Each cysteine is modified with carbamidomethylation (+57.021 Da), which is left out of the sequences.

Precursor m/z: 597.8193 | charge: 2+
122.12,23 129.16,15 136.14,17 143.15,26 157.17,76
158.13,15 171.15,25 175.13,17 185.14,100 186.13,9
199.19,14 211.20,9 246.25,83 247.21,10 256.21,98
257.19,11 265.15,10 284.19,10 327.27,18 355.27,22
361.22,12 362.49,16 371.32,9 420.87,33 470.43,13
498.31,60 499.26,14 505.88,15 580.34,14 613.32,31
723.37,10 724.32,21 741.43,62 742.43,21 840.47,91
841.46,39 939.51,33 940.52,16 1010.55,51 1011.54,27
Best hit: ALAVVQDHDAR
Match confidence: 0.99
Formula: C50H83N17O17; Calculated monoisotopic mass: 1193.6153 Da; Bonds covered: 9 of 10; Protein: RNA-editing substrate-binding complex 6 protein domain-containing protein (Tb05.26K5.120, Q57ZX7); Order taken from the database: A1-L2
Annotated peaks: [(175.13, "y1 +R"), (246.25, "y2 +A"), (361.22, "y3 +D"), (498.31, "y4 +H"), (613.32, "y5 +D"), (741.43, "y6 +Q"), (371.32, "y6^2"), (840.47, "y7 +V"), (420.87, "y7^2"), (939.51, "y8 +V"), (470.43, "y8^2"), (1010.55, "y9 +A"), (505.88, "y9^2"), (185.14, "b2 +AL"), (256.21, "b3 +A"), (355.27, "b4 +V"), (723.37, "y6-H2O"), (724.32, "y6-NH3"), (327.27, "a4"), (157.17, "a2 or y1-H2O"), (499.26, "y4 13C"), (742.43, "y6 13C"), (841.46, "y7 13C"), (940.52, "y8 13C"), (1011.54, "y9 13C")]

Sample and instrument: The biological source of the sample is Trypanosoma brucei. Experimental condition: strain: procyclic form 29-13; material: mitochondrial extract; extract: streptavidin pulldown of biotinylated proteins; genotype: RESC6-TurboID, RESC14 RNAi. Enzyme used for proteolysis: trypsin. Spectra were acquired by HCD fragmentation; the instrument was Orbitrap Fusion Lumos. Fragment tolerance: 0.5 m/z.